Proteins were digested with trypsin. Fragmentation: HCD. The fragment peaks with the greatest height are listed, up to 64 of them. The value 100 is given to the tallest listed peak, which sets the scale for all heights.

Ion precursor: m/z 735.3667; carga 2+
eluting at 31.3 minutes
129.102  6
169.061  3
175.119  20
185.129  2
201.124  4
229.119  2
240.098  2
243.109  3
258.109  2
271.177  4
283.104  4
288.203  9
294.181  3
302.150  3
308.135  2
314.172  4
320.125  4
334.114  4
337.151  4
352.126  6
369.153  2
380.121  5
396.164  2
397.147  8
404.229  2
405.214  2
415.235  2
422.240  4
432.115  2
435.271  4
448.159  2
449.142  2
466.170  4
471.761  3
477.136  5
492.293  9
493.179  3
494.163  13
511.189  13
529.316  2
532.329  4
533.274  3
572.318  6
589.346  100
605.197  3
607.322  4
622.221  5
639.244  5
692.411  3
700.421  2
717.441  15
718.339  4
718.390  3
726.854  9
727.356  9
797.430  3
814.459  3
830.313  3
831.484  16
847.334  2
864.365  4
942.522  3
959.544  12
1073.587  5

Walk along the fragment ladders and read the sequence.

From precursor m/z 735.3667 and charge 2+, the neutral mass comes to 1468.719 Da.

Starting from water plus a proton (19.018), the y series reads from the C-terminus:
y1 175.119: +156.101 = R
y2 288.203: +113.084 = L/I
y3 435.271: +147.068 = F
y4 492.293: +57.022 = G
y5 589.346: +97.053 = P
y6 717.441: +128.095 = K
y7 831.484: +114.043 = N
y8 959.544: +128.060 = Q
y9 1073.587: +114.043 = N
Last y -> MH+ (whole peptide): 396.14 = a gap, left open

b ions in order from the N-terminus, measured from a proton (1.007):
b(n) 169.061: +168.054 = a gap, left open
b(n) 283.104: +114.043 = N
b(n) 397.147: +114.043 = N
b(n) 511.189: +114.042 = N
b(n) 639.244: +128.055 = Q

So far the sequence reads (168.054 Da)NNNQNKPGFLR, with masses in place of the unread parts. Each L may be isoleucine.

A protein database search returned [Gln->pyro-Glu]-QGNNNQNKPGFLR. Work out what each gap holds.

The gap of 168.054 is [Gln->pyro-Glu]-QG, calculated 168.053.
Whole peptide: calculated 1468.717 Da, measured 1468.719.

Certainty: 99%
Assignments: b2 169.061, y1 175.119, internal NQ 243.109, y2-17 271.177, b3 283.104, y2 288.203, internal PGF 302.150, a4 369.153, b4-17 380.121, b4 397.147, internal PGFL 415.235, y3 435.271, y8-17^2+ 471.761, y4 492.293, b5-18 493.179, b5-17 494.163, b5 511.189, y5-17 572.318, y5 589.346, b6-17 622.221, b6 639.244, y6-17 700.421, y6 717.441, parent-17^2+ 726.854, parent-17^2+ M+1 727.356, y7-17 814.459, y7 831.484, b8-17 864.365, y8-17 942.522, y8 959.544, y9 1073.587